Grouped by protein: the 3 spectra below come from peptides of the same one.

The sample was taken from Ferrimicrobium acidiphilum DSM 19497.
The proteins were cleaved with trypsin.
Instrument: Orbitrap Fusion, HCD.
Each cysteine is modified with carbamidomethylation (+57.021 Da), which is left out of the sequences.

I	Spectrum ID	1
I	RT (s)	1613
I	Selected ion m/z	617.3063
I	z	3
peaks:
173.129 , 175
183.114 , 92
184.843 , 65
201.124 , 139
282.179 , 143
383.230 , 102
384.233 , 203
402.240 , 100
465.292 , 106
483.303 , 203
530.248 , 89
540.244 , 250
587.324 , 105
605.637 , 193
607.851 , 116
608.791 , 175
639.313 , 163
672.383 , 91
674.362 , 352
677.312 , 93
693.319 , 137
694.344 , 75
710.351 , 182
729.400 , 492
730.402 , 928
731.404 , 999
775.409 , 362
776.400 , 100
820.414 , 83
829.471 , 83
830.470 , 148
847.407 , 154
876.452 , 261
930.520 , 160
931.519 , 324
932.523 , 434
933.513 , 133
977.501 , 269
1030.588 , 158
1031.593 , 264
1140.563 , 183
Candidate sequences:
- PDVNNVAYTTTSNQLGR - 0.99
Fragment ions: y5 587.32, y6 674.36, y7 775.41, y8 876.45, y9 977.50, y10 1140.56, b5 540.24, b6 639.31, b7 710.35, b7-NH3 693.32

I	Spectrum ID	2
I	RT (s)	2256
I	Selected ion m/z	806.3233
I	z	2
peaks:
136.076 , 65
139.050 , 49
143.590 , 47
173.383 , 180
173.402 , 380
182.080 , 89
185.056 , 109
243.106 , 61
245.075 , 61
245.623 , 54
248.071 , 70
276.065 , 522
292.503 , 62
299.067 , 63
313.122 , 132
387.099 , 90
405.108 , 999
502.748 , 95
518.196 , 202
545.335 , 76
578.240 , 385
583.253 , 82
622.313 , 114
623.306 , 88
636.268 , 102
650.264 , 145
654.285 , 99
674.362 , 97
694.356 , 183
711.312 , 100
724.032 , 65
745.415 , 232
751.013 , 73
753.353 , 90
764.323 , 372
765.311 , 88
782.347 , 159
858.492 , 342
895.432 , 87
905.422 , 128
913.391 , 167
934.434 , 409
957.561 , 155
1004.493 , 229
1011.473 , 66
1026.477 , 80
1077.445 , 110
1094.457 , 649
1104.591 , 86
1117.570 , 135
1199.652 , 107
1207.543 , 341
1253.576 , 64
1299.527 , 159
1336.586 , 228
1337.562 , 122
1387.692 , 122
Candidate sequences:
- CDELCGIWHGAMY - 0.99
Fragment ions: y1 182.08, y2 313.12, y5 578.24, y6 764.32, y8 934.43, y9 1094.46, y10 1207.54, y11 1336.59, b2 276.07, b3 405.11, b4 518.20, b11 1299.53, b11++ 650.26, b3-H2O 387.10, a2 248.07, int DE 245.08, imm(Y) 136.08

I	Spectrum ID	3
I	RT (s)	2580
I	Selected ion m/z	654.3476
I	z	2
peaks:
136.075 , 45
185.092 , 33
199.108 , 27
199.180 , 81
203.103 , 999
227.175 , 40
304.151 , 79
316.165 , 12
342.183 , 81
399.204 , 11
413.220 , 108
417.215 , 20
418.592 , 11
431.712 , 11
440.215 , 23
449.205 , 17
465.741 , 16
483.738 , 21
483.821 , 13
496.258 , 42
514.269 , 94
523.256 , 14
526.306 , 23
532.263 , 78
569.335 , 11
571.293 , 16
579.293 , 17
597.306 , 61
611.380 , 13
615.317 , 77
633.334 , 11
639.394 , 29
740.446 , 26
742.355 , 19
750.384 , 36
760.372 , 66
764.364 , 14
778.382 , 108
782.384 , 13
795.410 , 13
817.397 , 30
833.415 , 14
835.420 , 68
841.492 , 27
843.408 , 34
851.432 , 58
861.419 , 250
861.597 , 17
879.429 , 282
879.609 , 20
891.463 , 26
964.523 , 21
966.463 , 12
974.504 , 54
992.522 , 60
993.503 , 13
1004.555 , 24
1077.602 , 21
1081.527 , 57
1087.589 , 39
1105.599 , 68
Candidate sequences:
- LLPPFATTYTPS - 0.99
Fragment ions: y2 203.10, y3 304.15, y10 1081.53, b2 227.18, b6 639.39, b7 740.45, b8 841.49, b9 1004.56, b10 1105.60, y2-H2O 185.09, y4-H2O 449.21, y9-H2O 966.46, b10-H2O 1087.59, a2 199.18, a10 1077.60, int TP 199.11, int PFA 316.17, int PPF 342.18, int PPFA 413.22, int PFAT 417.22, int PPFAT 514.27, int PPFATT 615.32, imm(Y) 136.08

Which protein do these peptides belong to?
cytochrome-c oxidase (ctaC2, A0A0D8FR91).

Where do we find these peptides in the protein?
PDVNNVAYTTTSNQLGR (212-228), CDELCGIWHGAMY (233-245), LLPPFATTYTPS (273-284).

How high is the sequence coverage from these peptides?
Coverage 14% (42/305 residues).